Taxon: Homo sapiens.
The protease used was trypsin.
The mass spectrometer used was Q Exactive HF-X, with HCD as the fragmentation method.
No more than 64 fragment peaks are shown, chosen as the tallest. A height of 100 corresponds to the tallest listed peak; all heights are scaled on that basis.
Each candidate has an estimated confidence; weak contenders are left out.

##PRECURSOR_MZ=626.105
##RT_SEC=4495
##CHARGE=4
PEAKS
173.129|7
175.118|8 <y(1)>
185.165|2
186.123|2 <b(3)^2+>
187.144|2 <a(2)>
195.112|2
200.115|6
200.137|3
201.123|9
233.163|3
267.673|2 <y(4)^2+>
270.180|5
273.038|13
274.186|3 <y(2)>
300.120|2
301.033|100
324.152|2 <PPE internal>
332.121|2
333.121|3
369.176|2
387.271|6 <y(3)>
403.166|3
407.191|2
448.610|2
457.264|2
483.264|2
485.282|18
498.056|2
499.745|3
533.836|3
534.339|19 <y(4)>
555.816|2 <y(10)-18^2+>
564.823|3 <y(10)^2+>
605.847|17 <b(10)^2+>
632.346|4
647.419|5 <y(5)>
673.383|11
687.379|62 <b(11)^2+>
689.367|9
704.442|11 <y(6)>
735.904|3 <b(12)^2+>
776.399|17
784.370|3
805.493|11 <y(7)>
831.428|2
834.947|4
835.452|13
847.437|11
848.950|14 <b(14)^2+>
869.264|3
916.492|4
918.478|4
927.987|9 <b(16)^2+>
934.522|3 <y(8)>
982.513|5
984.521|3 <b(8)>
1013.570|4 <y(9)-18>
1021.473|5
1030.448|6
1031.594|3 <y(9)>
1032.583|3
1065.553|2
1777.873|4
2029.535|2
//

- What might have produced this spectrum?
  ITREQAERLLYPPETGLFLVR 0.99

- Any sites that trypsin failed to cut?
  The count is 2, after R3 and R8.

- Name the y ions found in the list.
  y1, y2, y3, y4, y5, y6, y7, y8, y9 and y10.